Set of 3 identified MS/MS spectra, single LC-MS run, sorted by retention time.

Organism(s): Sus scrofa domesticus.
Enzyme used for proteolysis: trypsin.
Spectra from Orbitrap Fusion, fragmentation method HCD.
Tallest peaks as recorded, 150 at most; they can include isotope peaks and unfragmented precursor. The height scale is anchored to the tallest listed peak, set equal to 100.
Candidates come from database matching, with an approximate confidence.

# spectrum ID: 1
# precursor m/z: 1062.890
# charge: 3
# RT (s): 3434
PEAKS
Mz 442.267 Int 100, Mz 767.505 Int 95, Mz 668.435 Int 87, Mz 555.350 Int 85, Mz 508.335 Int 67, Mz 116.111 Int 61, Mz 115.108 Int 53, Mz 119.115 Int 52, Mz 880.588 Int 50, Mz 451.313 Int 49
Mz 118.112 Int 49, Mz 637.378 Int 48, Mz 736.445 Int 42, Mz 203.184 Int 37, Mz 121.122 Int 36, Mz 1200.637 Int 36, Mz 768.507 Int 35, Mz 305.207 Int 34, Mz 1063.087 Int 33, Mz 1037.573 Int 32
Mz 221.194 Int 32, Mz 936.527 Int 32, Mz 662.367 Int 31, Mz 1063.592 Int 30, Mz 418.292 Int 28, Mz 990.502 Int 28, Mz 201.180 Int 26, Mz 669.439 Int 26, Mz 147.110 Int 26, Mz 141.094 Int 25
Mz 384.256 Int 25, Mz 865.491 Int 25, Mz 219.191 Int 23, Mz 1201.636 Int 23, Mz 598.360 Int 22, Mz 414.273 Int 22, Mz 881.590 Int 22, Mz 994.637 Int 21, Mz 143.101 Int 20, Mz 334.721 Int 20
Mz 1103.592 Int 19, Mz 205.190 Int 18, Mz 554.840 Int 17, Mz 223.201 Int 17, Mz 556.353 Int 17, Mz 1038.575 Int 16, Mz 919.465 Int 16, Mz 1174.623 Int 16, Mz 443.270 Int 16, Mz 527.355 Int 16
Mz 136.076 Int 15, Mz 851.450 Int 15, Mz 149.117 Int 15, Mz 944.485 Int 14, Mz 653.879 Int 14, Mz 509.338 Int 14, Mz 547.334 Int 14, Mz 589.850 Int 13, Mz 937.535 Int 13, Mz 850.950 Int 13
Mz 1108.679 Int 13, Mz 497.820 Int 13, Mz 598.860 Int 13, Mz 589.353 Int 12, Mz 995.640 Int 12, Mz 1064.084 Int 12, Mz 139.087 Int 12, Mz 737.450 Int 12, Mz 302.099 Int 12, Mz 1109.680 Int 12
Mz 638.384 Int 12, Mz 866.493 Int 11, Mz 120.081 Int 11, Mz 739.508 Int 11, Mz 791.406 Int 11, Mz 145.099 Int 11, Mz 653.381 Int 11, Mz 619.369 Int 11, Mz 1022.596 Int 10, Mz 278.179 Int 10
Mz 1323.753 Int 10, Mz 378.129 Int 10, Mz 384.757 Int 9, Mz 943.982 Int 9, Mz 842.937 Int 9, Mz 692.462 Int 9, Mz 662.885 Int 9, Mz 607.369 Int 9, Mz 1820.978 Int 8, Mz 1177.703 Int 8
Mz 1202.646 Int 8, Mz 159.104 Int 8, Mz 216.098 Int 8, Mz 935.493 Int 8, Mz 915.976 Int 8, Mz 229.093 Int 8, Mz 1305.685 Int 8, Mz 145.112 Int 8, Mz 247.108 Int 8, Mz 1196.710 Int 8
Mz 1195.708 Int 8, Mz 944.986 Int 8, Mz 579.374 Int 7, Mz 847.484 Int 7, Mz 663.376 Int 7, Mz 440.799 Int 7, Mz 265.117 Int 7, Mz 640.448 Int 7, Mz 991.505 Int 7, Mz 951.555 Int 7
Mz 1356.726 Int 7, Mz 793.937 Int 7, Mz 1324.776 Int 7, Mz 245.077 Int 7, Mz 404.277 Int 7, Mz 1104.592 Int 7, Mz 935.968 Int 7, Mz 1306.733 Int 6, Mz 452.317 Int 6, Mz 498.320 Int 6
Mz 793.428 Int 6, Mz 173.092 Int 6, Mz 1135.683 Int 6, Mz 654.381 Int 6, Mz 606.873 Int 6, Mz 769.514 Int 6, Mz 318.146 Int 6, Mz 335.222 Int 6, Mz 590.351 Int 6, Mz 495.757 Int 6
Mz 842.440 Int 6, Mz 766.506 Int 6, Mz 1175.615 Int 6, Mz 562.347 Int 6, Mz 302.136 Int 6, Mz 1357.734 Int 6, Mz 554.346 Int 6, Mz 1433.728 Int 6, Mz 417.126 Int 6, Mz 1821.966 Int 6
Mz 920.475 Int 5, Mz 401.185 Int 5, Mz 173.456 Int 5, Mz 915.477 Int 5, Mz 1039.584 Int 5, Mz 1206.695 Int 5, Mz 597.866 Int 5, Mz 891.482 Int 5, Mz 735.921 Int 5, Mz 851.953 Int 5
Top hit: (+304.21)-HILVINNSQFDDEGVYTAEVEGK(+304.21) picked at isotope +1 (firm, 99%)
Cleavages seen: 22 of 22
Marked peaks: 115.108 = reporter ion | 116.111 = reporter ion | 118.112 = reporter ion | 119.115 = reporter ion | 121.122 = reporter ion | 136.076 = immonium Y | 173.092 = internal TA | 216.098 = internal SQ | 229.093 = internal NN | 245.077 = internal DE | 247.108 = internal YT-18 | 265.117 = internal YT | 278.179 = b2^2 | 302.099 = internal DEG | 302.136 = internal TAE | 334.721 = b3^2 | 335.222 = b3^2 isotope | 378.129 = internal FDD | 384.256 = b4^2 | 384.757 = b4^2 isotope | 414.273 = a1 | 417.126 = internal DDEG | 440.799 = b5^2 | 442.267 = b1 | 443.270 = b1 isotope | 451.313 = y1 | 452.317 = y1 isotope | 497.820 = b6^2 | 498.320 = b6^2 isotope | 508.335 = y2 | 509.338 = y2 isotope | 527.355 = a2 | 554.840 = b7^2 | 555.350 = b2 | 556.353 = b2 isotope | 589.353 = b8-18^2 | 589.850 = b8-17^2 | 590.351 = b8-17^2 isotope | 598.360 = b8^2 | 598.860 = b8^2 isotope | 619.369 = y3-18 | 637.378 = y3 | 638.384 = y3 isotope | 640.448 = a3 | 653.381 = b9-18^2 | 653.879 = b9-17^2 | 654.381 = b9-17^2 isotope | 668.435 = b3 | 669.439 = b3 isotope | 735.921 = b10^2 | 736.445 = y4 | 737.450 = y4 isotope | 739.508 = a4 | 767.505 = b4 | 768.507 = b4 isotope | 769.514 = b4 2nd isotope | 793.428 = b11^2 | 793.937 = b11^2 isotope | 842.440 = b12-17^2 | 842.937 = b12-17^2 isotope | 847.484 = y5-18 | 850.950 = b12^2 | 851.450 = b12^2 isotope | 851.953 = b12^2 2nd isotope | 865.491 = y5 | 866.493 = y5 isotope | 880.588 = b5 | 881.590 = b5 isotope | 915.477 = b13^2 | 915.976 = b13^2 isotope | 936.527 = y6 | 937.535 = y6 isotope | 943.982 = b14^2 | 944.485 = b14^2 isotope | 944.986 = b14^2 2nd isotope | 994.637 = b6 | 995.640 = b6 isotope | 1037.573 = y7 | 1038.575 = y7 isotope | 1039.584 = y7 2nd isotope | 1108.679 = b7 | 1109.680 = b7 isotope | 1177.703 = b8-18 | 1195.708 = b8 | 1196.710 = b8 isotope | 1200.637 = y8 | 1201.636 = y8 isotope | 1202.646 = y8 2nd isotope | 1306.733 = b9-17 | 1323.753 = b9 | 1356.726 = y10 | 1357.734 = y10 isotope

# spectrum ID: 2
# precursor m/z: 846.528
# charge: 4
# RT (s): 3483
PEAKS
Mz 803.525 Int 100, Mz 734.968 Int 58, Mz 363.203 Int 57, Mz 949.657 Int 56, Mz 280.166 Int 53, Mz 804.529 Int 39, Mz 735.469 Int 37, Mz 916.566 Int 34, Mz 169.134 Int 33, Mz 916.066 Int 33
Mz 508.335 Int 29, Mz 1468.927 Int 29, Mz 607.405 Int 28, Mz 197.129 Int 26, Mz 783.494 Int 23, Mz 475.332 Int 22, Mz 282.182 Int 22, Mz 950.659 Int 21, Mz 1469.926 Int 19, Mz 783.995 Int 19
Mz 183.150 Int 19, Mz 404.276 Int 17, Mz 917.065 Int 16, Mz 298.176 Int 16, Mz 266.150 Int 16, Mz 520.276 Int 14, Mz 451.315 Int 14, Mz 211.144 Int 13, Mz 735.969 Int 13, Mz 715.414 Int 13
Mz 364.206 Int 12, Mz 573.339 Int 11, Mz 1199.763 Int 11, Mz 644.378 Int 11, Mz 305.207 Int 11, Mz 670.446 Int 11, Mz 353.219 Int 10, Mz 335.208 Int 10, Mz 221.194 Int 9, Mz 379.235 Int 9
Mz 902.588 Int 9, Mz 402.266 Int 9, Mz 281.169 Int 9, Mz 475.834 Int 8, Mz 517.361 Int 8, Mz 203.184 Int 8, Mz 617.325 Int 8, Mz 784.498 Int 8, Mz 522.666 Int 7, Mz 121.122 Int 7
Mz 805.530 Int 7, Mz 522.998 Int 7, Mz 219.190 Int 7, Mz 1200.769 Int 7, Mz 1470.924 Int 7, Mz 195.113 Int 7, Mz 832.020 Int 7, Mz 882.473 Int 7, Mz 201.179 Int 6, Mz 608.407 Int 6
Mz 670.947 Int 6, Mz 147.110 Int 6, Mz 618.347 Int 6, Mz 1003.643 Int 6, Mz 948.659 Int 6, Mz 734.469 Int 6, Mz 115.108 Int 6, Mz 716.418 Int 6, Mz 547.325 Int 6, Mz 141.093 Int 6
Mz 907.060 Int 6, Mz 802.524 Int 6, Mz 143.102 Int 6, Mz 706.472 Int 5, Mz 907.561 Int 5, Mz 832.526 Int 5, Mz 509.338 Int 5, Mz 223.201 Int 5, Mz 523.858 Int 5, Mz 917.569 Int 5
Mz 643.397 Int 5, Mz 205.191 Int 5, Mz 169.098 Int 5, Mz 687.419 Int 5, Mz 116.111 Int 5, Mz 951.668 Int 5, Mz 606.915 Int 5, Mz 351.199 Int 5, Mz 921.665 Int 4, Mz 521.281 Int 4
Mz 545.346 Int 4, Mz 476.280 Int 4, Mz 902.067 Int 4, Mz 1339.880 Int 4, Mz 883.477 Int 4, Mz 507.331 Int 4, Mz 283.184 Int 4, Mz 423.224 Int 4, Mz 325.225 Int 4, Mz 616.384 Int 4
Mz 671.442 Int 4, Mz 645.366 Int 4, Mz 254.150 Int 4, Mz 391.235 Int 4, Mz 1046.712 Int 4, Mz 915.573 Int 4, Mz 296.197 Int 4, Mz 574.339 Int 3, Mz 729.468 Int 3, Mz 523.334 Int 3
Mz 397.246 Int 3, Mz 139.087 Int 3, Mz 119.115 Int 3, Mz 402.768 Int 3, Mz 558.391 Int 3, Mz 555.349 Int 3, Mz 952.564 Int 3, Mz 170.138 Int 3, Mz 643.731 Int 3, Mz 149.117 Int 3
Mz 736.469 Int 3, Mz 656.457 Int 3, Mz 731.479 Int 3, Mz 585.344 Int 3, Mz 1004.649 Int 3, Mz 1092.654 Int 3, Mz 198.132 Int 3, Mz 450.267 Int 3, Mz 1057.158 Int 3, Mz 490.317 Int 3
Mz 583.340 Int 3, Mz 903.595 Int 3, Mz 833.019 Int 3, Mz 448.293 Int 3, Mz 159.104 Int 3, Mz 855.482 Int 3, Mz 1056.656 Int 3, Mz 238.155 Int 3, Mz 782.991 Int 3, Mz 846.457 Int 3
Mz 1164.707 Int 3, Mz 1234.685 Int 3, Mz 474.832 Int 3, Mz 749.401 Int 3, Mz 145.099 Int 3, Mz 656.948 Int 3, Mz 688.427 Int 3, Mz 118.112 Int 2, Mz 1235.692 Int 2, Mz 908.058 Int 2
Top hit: (+304.21)-VIK(+304.21)PPPVEPPPAPIAAPVTVPVVGK(+304.21) picked at isotope +1 (firm, 99%)
Cleavages seen: 18 of 24
Marked peaks: 115.108 = reporter ion | 116.111 = reporter ion | 118.112 = reporter ion | 119.115 = reporter ion | 121.122 = reporter ion | 169.134 = internal PV-28 | 170.138 = internal PV-28 isotope | 183.150 = internal PI-28 | 195.113 = internal PP | 197.129 = internal PV | 198.132 = internal PV isotope | 211.144 = internal PI | 266.150 = internal PPA | 280.166 = internal PVT-18 | 281.169 = internal PVT-18 isotope | 282.182 = internal API | 283.184 = internal API isotope | 296.197 = internal VPV | 298.176 = internal PVT | 353.219 = internal APIA | 363.203 = internal PPPA | 364.206 = internal PPPA isotope | 379.235 = internal PAPI | 391.235 = internal PPPV | 402.266 = y5^2 | 402.768 = y5^2 isotope | 404.276 = b1 | 423.224 = internal PPVE | 450.267 = internal PAPIA | 451.315 = y1 | 475.332 = b3^2 | 475.834 = b3^2 isotope | 476.280 = internal PPAPI | 508.335 = y2 | 509.338 = y2 isotope | 517.361 = b2 | 520.276 = internal PPPVE | 521.281 = internal PPPVE isotope | 523.858 = b4^2 | 547.325 = internal PPAPIA | 573.339 = internal PPPAPI | 574.339 = internal PPPAPI isotope | 607.405 = y3 | 608.407 = y3 isotope | 617.325 = internal PPPVEP | 670.446 = b7^2 | 670.947 = b7^2 isotope | 706.472 = y4 | 734.968 = b8^2 | 735.469 = b8^2 isotope | 735.969 = b8^2 2nd isotope | 736.469 = b8^2 3rd isotope | 783.494 = b9^2 | 783.995 = b9^2 isotope | 784.498 = b9^2 2nd isotope | 803.525 = y5 | 804.529 = y5 isotope | 805.530 = y5 2nd isotope | 832.020 = b10^2 | 832.526 = b10^2 isotope | 902.588 = y6 | 903.595 = y6 isotope | 907.060 = b12-18^2 | 907.561 = b12-18^2 isotope | 908.058 = b12-18^2 2nd isotope | 916.066 = b12^2 | 916.566 = b12^2 isotope | 917.065 = b12^2 2nd isotope | 917.569 = b12^2 3rd isotope | 921.665 = a3 | 949.657 = b3 | 950.659 = b3 isotope | 951.668 = b3 2nd isotope | 1003.643 = y7 | 1004.649 = y7 isotope | 1046.712 = b4 | 1056.656 = b15^2 | 1057.158 = b15^2 isotope | 1199.763 = y9 | 1200.769 = y9 isotope | 1339.880 = b7 | 1468.927 = b8 | 1469.926 = b8 isotope | 1470.924 = b8 2nd isotope

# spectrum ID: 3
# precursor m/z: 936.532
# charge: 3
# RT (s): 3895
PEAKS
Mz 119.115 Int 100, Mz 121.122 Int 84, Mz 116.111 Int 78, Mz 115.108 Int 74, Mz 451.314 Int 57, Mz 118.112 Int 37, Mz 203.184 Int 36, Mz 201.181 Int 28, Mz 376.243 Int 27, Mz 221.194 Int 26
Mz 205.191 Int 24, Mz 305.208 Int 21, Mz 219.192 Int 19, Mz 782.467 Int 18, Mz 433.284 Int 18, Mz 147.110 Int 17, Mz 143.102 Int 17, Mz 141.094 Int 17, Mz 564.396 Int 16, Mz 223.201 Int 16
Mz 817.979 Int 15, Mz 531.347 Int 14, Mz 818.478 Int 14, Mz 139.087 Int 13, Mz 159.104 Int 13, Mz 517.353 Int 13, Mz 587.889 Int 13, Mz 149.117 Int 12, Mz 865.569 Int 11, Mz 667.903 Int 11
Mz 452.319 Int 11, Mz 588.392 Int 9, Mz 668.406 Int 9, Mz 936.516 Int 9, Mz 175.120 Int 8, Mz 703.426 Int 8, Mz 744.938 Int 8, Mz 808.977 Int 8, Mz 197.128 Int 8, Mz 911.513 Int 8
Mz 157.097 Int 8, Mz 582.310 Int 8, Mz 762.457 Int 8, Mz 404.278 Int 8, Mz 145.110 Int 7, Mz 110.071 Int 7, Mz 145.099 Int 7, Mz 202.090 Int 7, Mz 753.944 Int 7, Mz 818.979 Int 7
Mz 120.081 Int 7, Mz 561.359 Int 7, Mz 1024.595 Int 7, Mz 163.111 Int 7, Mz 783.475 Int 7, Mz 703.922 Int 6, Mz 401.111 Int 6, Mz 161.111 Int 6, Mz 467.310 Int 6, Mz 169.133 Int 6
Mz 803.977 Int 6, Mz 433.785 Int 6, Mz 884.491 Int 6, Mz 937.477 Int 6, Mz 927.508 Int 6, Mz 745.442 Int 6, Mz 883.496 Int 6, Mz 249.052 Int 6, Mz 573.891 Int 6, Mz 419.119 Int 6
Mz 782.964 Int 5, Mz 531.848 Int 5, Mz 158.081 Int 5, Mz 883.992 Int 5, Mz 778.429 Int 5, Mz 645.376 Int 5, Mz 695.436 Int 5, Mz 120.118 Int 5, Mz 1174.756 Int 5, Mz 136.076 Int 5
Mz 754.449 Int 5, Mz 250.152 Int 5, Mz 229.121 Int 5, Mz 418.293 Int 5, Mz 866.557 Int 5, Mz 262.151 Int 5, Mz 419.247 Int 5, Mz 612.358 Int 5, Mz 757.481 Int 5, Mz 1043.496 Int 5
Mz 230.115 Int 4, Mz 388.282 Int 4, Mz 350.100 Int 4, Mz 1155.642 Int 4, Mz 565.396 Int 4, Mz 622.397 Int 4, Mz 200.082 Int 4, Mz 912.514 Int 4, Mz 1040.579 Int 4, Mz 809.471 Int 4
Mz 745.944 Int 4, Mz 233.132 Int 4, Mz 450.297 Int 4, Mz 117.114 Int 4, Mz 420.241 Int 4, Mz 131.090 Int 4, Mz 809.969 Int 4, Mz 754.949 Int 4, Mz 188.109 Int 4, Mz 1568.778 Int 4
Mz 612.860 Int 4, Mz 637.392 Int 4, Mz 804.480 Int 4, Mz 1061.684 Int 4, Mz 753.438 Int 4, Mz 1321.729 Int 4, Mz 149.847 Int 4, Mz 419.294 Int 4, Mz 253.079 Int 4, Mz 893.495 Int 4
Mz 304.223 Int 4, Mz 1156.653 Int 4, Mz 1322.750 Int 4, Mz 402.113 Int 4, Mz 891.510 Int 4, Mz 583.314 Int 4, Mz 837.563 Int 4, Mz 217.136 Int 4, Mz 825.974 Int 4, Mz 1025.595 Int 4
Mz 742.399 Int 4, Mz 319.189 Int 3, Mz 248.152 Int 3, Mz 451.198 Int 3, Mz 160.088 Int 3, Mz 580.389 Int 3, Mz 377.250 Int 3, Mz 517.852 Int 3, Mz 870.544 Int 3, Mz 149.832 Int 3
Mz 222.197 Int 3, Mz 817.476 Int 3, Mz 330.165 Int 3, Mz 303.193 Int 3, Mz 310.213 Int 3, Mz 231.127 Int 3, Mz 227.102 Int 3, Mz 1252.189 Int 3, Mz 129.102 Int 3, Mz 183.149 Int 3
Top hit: (+304.21)-AGK(+304.21)PVIC(+57.02)ATQM(+15.99)LESMIK(+304.21) picked at isotope +2 (firm, 99%)
Cleavages seen: 14 of 16
Marked peaks: 115.108 = reporter ion | 116.111 = reporter ion | 117.114 = reporter ion | 118.112 = reporter ion | 119.115 = reporter ion | 120.118 = reporter ion | 121.122 = reporter ion | 305.208 = cleaved tag | 310.213 = internal PVI | 330.165 = internal LES | 376.243 = b1 | 377.250 = b1 isotope | 433.284 = b3^2 | 433.785 = b3^2 isotope | 451.314 = y1 | 452.319 = y1 isotope | 531.347 = b5^2 | 531.848 = b5^2 isotope | 564.396 = y2 | 565.396 = y2 isotope | 587.889 = b6^2 | 588.392 = b6^2 isotope | 667.903 = b7^2 | 668.406 = b7^2 isotope | 695.436 = y3 | 703.426 = b8^2 | 703.922 = b8^2 isotope | 744.938 = b9-18^2 | 745.442 = b9-18^2 isotope | 745.944 = b9-18^2 2nd isotope | 753.944 = b9^2 | 754.449 = b9^2 isotope | 754.949 = b9^2 2nd isotope | 782.467 = y4 | 783.475 = y4 isotope | 808.977 = b10-18^2 | 809.471 = b10-18^2 isotope | 809.969 = b10-18^2 2nd isotope | 817.979 = b10^2 | 818.478 = b10^2 isotope | 818.979 = b10^2 2nd isotope | 837.563 = a3 | 865.569 = b3 | 893.495 = y5-18 | 911.513 = y5 | 912.514 = y5 isotope | 1024.595 = y6 | 1025.595 = y6 isotope | 1061.684 = b5 | 1174.756 = b6